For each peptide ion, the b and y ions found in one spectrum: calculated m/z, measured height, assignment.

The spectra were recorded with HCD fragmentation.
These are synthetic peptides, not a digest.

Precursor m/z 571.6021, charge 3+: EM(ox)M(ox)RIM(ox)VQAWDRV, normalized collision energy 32
118.086 17 y1
274.187 193 y2
277.085 34 b2
288.150 24 y4 2+
290.615 10 b4 2+
323.669 16 y5 2+
347.157 30 b5 2+
387.698 21 y6 2+
389.214 158 y3
420.674 78 b6 2+
575.294 473 y4
580.222 18 b4
645.343 101 y10 2+
646.331 999 y5
693.306 27 b5
718.860 154 y11 2+
774.389 446 y6
792.378 21 y12 2+
840.341 33 b6
873.458 216 y7
939.410 40 b7
1020.493 28 y8
1133.577 11 y9

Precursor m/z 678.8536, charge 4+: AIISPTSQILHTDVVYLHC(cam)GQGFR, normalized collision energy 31
175.119 177 y1
185.128 999 b2
298.213 768 b3
379.209 84 y3
385.245 111 b4
431.193 349 y7 2+
484.235 41 y12 3+
487.735 132 y8 2+
564.289 192 y5
569.267 102 y9 2+
601.298 60 y15 3+
668.335 84 y11 2+
724.320 392 y6
725.848 95 y12 2+
744.372 62 y19 3+
776.372 209 y13 2+
805.734 257 y21 3+
844.902 467 y14 2+
861.378 431 y7
901.444 190 y15 2+
974.463 111 y8
1137.526 153 y9

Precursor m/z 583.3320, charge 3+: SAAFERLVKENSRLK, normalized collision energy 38
147.113 121 y1
159.076 626 b2
230.114 141 b3
260.197 40 y2
309.190 15 y5 2+
331.666 26 b6 2+
373.711 29 y6 2+
416.298 19 y3
437.759 59 y7 2+
503.330 76 y4
543.835 9 y9 2+
566.311 30 b10 2+
617.373 280 y5
621.886 123 y10 2+
662.326 113 b6
686.407 197 y11 2+
744.900 13 b13 2+
746.416 343 y6
759.941 466 y12 2+
775.410 79 b7
795.460 999 y13 2+
830.978 161 y14 2+
874.510 248 y7
973.579 68 y8
1002.573 26 b9
1086.663 47 y9
1245.659 7 b11

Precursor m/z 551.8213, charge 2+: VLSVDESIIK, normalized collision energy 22
147.113 53 y1
213.160 634 b2
260.197 25 y2
300.192 94 b3
373.281 6 y3
399.260 8 b4
445.745 52 y8 2+
460.313 15 y4
502.287 85 y9 2+
514.287 15 b5
589.356 22 y5
643.330 7 b6
704.383 137 y6
803.451 96 y7
843.446 13 b8
890.483 999 y8
1003.567 58 y9

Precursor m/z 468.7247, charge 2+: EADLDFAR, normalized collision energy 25
175.119 80 y1
201.087 56 b2
246.156 182 y2
311.171 44 y5 2+
316.114 39 b3
368.685 21 y6 2+
393.224 470 y3
404.203 6 y7 2+
429.198 3 b4
508.251 999 y4
621.336 223 y5
736.362 363 y6
807.400 49 y7

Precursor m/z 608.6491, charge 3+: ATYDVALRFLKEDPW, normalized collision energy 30
173.092 330 b2
205.097 70 y1
302.150 999 y2
336.155 3 b3
417.177 96 y3
445.740 2 b8 2+
451.182 30 b4
545.788 15 y8 2+
550.251 5 b5
602.330 35 y9 2+
637.848 143 y10 2+
674.314 44 y5
687.382 226 y11 2+
704.385 3 b12 2+
744.896 415 y12 2+
761.899 21 b13 2+
787.398 11 y6
810.425 9 b14 2+
826.428 585 y13 2+
876.951 89 y14 2+
934.467 13 y7
1090.568 8 y8
1150.625 4 b10
1203.652 7 y9
1274.689 6 y10

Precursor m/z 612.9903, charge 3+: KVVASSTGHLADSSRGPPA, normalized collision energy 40
187.108 121 y2
228.171 128 b2
284.160 286 y3
327.239 75 b3
341.182 91 y4
365.708 6 b8 2+
398.276 30 b4
434.238 133 b9 2+
485.308 12 b5
490.780 16 b10 2+
497.283 44 y5
554.281 180 y11 2+
582.791 62 y12 2+
584.315 83 y6
633.315 55 y13 2+
671.347 612 y7
676.831 69 y14 2+
720.347 152 y15 2+
730.409 114 b8
755.866 141 y16 2+
786.374 428 y8
805.400 148 y17 2+
854.934 36 y18 2+
857.411 999 y9
867.468 58 b9
970.495 579 y10
1107.554 95 y11
1164.576 125 y12
1265.623 50 y13
1352.655 19 y14
1439.687 9 y15

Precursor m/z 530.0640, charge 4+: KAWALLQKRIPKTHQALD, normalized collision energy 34
134.045 999 y1
200.139 158 b2
247.129 380 y2
318.166 16 y3
365.898 9 b9 3+
386.219 78 b3
446.225 24 y4
455.243 16 y8 2+
548.343 33 b9 2+
554.333 31 y14 3+
558.010 270 b14 3+
570.340 238 b5
578.012 26 y15 3+
583.283 22 y5
589.836 19 y10 2+
600.697 95 b15 3+
604.885 29 b10 2+
624.376 641 b16 3+
640.039 78 y16 3+
653.411 63 b11 2+
653.883 55 y11 2+
662.070 187 b17 3+
663.718 73 y17 3+
683.424 40 b6
717.912 91 y12 2+
774.454 59 y13 2+
830.996 43 y14 2+
836.512 195 b14 2+
866.515 119 y15 2+

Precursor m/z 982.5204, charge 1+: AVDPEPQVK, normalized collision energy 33
147.113 10 y1
171.113 8 b2
246.181 81 y2
286.140 37 b3
374.240 27 y3
383.193 25 b4
471.293 999 y4
512.235 43 b5
600.335 25 y5
697.388 594 y6
737.346 42 b7
812.415 50 y7
836.415 34 b8

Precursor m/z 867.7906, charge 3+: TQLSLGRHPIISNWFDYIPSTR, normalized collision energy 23
175.119 103 y1
230.114 367 b2
343.198 116 b3
447.251 153 b8 2+
460.251 895 y4
552.320 648 b10 2+
573.336 181 y5
608.862 592 b11 2+
652.378 313 b12 2+
709.399 538 b13 2+
736.399 451 y6
802.439 999 b14 2+
851.426 503 y7
854.938 253 y14 2+
875.973 559 b15 2+
893.495 546 b8
923.468 173 y15 2+
933.487 556 b16 2+
998.494 841 y8
1001.518 88 y16 2+
1015.018 384 b17 2+
1030.029 232 y17 2+
1071.560 852 b18 2+
1086.571 219 y18 2+
1130.087 522 y19 2+
1184.573 185 y9
1186.629 603 y20 2+
1298.616 126 y10
1385.648 434 y11
1498.733 269 y12

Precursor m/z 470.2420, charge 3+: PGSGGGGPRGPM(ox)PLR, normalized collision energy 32
155.081 255 b2
175.119 123 y1
242.114 77 b3
299.135 14 b4
315.176 9 y5 2+
362.180 10 b9 2+
385.256 21 y3
498.774 13 y9 2+
512.735 32 b12 2+
527.285 27 y10 2+
555.795 67 y11 2+
584.306 130 y12 2+
627.822 404 y13 2+
629.344 33 y5
656.333 999 y14 2+
686.365 16 y6

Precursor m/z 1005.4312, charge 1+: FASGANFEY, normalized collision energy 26
219.113 62 b2
306.145 84 b3
311.124 131 y2
363.166 136 b4
434.203 362 b5
458.192 177 y3
548.246 683 b6
572.235 238 y4
643.272 54 y5
695.315 999 b7
700.294 98 y6
787.326 443 y7
824.357 789 b8
858.363 57 y8

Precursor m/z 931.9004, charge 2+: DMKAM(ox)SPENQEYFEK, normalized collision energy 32
147.113 322 y1
276.155 291 y2
423.224 460 y3
446.207 673 b4
586.287 482 y4
593.242 277 b5
639.260 66 b11 2+
680.274 138 b6
715.330 253 y5
808.867 405 y13 2+
843.388 105 y6
957.431 257 y7
1183.527 999 y9
1270.559 723 y10
1277.514 115 b11
1417.594 98 y11
1488.631 357 y12

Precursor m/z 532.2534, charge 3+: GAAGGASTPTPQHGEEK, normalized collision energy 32
129.066 749 b2
147.113 74 y1
200.103 240 b3
257.124 206 b4
276.155 127 y2
300.143 14 y5 2+
314.146 63 b5
385.183 35 b6
405.198 23 y3
412.698 286 y7 2+
462.219 134 y4
463.222 92 y8 2+
511.749 732 y9 2+
562.273 284 y10 2+
567.270 14 b13 2+
599.278 194 y5
605.789 219 y11 2+
641.307 108 y12 2+
669.818 242 y13 2+
670.315 141 b9
698.329 524 y14 2+
727.337 30 y6
733.847 219 y15 2+
824.390 730 y7
925.437 94 y8
1022.490 999 y9
1123.538 84 y10
1210.570 64 y11